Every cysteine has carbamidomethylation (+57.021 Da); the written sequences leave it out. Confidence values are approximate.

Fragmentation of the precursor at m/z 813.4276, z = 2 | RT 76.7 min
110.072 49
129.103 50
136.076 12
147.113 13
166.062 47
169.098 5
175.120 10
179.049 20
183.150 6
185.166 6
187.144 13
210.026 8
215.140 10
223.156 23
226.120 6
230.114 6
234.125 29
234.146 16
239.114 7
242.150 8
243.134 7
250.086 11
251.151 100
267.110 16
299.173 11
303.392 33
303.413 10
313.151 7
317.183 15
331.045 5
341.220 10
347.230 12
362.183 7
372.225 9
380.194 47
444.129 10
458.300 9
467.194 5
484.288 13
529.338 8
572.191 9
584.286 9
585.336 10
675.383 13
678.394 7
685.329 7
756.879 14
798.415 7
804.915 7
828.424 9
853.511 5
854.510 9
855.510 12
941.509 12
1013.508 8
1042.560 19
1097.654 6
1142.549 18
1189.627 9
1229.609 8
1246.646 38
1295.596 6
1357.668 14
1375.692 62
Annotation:
- immonium H, 110.072
- y1-H2O, 129.103
- y1, 147.113
- internal-TL-CO, 187.144
- internal-TL, 215.140
- a2, 223.156
- y2, 234.146
- internal-TH, 239.114
- b2, 251.151
- internal-HE, 267.110
- y3, 347.230
- b3-H2O, 362.183
- b3, 380.194
- y4, 484.288
- b5, 584.286
- y5, 585.336
- b6, 685.329
- y13^2+, 756.879
- b7, 798.415
- prec-NH3^2+, 804.915
- y7, 828.424
- y8, 941.509
- y9, 1042.560
- b10, 1142.549
- y10, 1189.627
- y11-NH3, 1229.609
- y11, 1246.646
- y12-H2O, 1357.668
- y12, 1375.692
First choice: IHEGFTLNETHLSK
Reliability: highly likely, 90%
Next best: none close
Modified residues: none
Molecular formula: C72H112N20O23
Calculated mass: 1624.8209 Da
Share of listed intensity explained: 61%
Cleavages seen: 12 of 13
Residues the ladder does not order: N8-E9

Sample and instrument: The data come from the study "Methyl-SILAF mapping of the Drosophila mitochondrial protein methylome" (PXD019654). Species: Drosophila melanogaster. Protease: trypsin. Fragmentation by HCD.